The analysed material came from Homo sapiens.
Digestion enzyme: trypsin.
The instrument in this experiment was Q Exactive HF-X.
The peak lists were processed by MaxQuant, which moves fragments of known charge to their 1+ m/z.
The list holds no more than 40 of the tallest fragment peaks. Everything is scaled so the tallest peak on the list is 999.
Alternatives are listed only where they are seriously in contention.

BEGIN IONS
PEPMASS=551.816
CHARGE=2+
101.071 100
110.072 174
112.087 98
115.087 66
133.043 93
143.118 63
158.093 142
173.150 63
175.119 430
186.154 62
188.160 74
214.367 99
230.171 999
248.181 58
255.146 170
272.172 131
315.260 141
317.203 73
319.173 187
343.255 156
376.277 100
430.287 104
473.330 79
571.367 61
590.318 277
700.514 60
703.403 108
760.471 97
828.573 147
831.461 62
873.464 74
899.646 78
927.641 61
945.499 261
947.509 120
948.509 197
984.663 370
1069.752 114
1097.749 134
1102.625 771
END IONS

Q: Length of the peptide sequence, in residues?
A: The peptide has 7 residues.

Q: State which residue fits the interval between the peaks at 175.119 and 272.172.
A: The spacing of 97.053 matches proline (P), whose residue mass is 97.053.

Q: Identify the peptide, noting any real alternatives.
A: [TMT6plex]-SIC[Carbamidomethyl]LQPR
Conf.: 0.98

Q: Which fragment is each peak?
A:
mz,ion
101.071,immonium Q
112.087,immonium R-17
133.043,immonium C(cam)
158.093,y1-17
175.119,y1
230.171,tag ion
255.146,y2-17
272.172,y2
317.203,b1
430.287,b2
590.318,b3
703.403,b4
831.461,b5
1102.625,precursor

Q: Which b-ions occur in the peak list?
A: b1, b2, b3, b4 and b5.

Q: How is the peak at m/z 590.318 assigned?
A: The annotation at m/z 590.318 is b3, which stands for the first 3 residues (SIC), charge 1+.

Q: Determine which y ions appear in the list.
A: y1 and y2.